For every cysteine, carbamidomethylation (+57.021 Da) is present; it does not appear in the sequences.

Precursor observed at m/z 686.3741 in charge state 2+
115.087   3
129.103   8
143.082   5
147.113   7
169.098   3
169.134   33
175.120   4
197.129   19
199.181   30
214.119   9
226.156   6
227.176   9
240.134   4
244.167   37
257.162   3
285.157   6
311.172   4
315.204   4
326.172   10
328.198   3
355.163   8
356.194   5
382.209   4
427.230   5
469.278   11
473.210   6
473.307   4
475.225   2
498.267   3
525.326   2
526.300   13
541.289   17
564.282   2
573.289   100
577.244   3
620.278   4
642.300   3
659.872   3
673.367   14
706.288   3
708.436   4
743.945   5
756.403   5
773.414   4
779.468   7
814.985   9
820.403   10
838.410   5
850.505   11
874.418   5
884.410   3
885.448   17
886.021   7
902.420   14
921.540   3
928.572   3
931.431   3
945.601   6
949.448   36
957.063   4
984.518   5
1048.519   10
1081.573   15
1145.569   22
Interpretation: LLPVEM(ox)FGPGAPK (confident)
Modifications: oxidation on M6
Monoisotopic mass: 1370.7268 Da
Error: +5.0 ppm
Explained intensity: 73%
Backbone bonds with an ion: 10 of 12
Protein's organism: Homo sapiens
Labelled peaks: 147.113 is y1, 244.167 is y2, 315.204 is y3, 469.278 is y5, 526.300 is y6, 673.367 is y7, 820.403 is y8, 949.448 is y9, 475.225 is y9^2, 1048.519 is y10, 1145.569 is y11, 573.289 is y11^2, 227.176 is b2, 129.103 is y1-H2O, 226.156 is y2-H2O, 756.403 is y8-CH4SO, 885.448 is y9-CH4SO, 931.431 is y9-H2O, 984.518 is y10-CH4SO, 1081.573 is y11-CH4SO, 541.289 is y11-CH4SO^2, 564.282 is y11-H2O^2, 199.181 is a2, 169.098 is internal-AP, 169.134 is internal-PV-CO, 197.129 is internal-PV, 326.172 is internal-PVE, 473.210 is internal-PVEM(ox), 620.278 is internal-PVEM(ox)F

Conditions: The sample is from Homo sapiens. Peptides were fragmented with HCD.